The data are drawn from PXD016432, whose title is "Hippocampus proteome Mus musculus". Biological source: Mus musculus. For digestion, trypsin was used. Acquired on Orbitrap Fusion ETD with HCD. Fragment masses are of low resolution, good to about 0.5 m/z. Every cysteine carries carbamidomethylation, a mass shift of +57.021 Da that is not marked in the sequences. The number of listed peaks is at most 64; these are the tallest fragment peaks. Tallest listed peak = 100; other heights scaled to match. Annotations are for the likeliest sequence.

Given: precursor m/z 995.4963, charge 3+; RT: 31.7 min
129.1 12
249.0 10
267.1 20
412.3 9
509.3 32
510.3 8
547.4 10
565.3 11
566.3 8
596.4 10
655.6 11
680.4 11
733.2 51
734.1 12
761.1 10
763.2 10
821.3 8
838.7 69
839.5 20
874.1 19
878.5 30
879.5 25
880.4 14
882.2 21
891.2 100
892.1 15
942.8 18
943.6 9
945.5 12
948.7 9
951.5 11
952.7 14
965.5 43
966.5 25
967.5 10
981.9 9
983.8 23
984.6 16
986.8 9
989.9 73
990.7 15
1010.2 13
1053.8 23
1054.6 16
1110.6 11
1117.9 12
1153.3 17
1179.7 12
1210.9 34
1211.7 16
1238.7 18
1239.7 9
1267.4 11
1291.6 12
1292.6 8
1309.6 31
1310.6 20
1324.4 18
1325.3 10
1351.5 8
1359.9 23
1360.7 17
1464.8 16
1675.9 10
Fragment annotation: 891.2 [b27^3+] | 989.9 [precursor-H2O^3+] | 838.7 [y17^2+] | 733.2 [y15^2+] | 965.5 [y10] | 1210.9 [y25^2+] | 509.3 [y5] | 1309.6 [b13] | 878.5 [y9] | 1053.8 [y22^2+] | 1359.9 [y28^2+] | 267.1 [b2] | 1310.6 [b13 iso1] | 874.1 [y18^2+] | 1324.4 [y27^2+] | 1238.7 [b25^2+ or b12] | 1153.3 [y24^2+] | 1464.8 [y15] | 952.7 [y29^3+] | 1010.2 [y21^2+] | 129.1 [y1-H2O] | 1291.6 [b13-H2O] | 1117.9 [y23^2+] | 1179.7 [y12] | 655.6 [b13^2+] | 1110.6 [b11] | 680.4 [b6] | 1267.4 [y26^2+] | 565.3 [b5] | 761.1 [b15^2+] | 1675.9 [y17] | 596.4 [y6] | 249.0 [b2-H2O] | 981.9 [y20^2+] | 412.3 [y4] | 510.3 [y5 iso1] | 1351.5 [y28-NH3^2+]
Match: EHANIDAQSGSQAPNPSTTISPGKSPPPAK
Reliability: high, 99%
Modifications: none; Formula: C126H202N38O46; Precursor error: +1.2 ppm; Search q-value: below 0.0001; Organism: Mus musculus; Observed mass: 2983.467 Da